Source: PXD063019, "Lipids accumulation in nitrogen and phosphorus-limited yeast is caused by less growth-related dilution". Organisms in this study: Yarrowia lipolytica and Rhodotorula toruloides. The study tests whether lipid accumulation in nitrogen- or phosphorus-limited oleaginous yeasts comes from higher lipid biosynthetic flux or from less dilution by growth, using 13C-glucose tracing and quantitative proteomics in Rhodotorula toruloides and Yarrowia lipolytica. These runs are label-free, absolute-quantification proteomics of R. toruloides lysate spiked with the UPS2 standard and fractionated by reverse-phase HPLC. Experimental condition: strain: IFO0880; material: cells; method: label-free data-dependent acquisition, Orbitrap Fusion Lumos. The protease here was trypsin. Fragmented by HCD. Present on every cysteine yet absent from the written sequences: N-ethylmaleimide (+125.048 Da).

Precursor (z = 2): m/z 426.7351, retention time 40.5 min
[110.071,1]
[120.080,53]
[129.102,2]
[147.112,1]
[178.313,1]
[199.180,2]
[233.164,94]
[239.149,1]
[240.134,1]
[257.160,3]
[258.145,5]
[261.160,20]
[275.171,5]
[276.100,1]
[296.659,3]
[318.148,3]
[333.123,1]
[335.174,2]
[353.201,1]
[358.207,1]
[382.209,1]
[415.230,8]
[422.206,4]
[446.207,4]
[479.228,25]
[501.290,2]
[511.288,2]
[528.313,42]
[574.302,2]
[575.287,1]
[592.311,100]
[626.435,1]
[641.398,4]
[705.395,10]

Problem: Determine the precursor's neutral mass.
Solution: With 1.00728 as the proton mass, (m/z − 1.00728) × 2 = 851.456 Da.

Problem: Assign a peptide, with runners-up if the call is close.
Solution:
1) FILGM(ox)QK [99%]

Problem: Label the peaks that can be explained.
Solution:
ion	m/z
y1	147.112
y2	275.171
y3	422.206
y4	479.228
y5	592.311
y5++	296.659
y6	705.395
y6++	353.201
b2	261.160
y1-H2O	129.102
y2-H2O	257.160
y2-NH3	258.145
y3-CH4SO	358.207
y4-CH4SO	415.230
y5-CH4SO	528.313
y5-NH3	575.287
y6-CH4SO	641.398
a2	233.164
int M(ox)Q	276.100
int LGM(ox)	318.148
int GM(ox)Q	333.123
int LGM(ox)Q	446.207
F immonium	120.080

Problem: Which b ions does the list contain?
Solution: b2.

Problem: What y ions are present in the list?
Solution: y1, y2, y3, y4, y5 and y6.

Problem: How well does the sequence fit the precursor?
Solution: The m/z should be 426.7360 in theory, so the error is -2.2 ppm.